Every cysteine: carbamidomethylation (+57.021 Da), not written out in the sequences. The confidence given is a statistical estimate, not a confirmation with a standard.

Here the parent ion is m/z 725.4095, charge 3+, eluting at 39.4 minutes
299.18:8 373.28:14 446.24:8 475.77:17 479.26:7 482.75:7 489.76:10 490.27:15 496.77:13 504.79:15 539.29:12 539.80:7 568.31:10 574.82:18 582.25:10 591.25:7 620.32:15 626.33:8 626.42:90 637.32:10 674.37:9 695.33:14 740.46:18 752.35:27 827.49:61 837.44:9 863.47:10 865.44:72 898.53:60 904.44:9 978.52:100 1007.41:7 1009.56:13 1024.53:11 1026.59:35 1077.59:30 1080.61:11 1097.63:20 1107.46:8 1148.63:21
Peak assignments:
373.28 y3
626.42 y6
740.46 y7
827.49 y8
898.53 y9
1026.59 y10
1097.63 y11
637.32 b6
752.35 b7
865.44 b8
978.52 b9
489.76 b9^2
1077.59 b10
539.29 b10^2
1148.63 b11
574.82 b11^2
674.37 b13^2
1009.56 y10-17
504.79 y10-18^2
1080.61 y11-17
837.44 a8
479.26 internal HDLI
Sequences that fit:
* GIISEHDLIVAQASNPGVLIK: 99%
Modifications: none
Calculated monoisotopic mass: 2173.2107 Da
Measured neutral mass: 2173.207 Da

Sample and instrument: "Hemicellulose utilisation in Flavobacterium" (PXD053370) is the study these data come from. The sample material stems from Flavobacterium sp. F52. Whole-cell proteomics of Flavobacterium strains grown on xyloglucan versus glucose as sole carbon source to identify the machinery for xyloglucan utilisation. Triplicate cultures were compared by label-free quantification, revealing an induced polysaccharide utilisation locus (XyGUL). Sample details: material: whole cells; medium: minimal A medium with glucose. The sample was digested using trypsin. Which instrument? Orbitrap Fusion.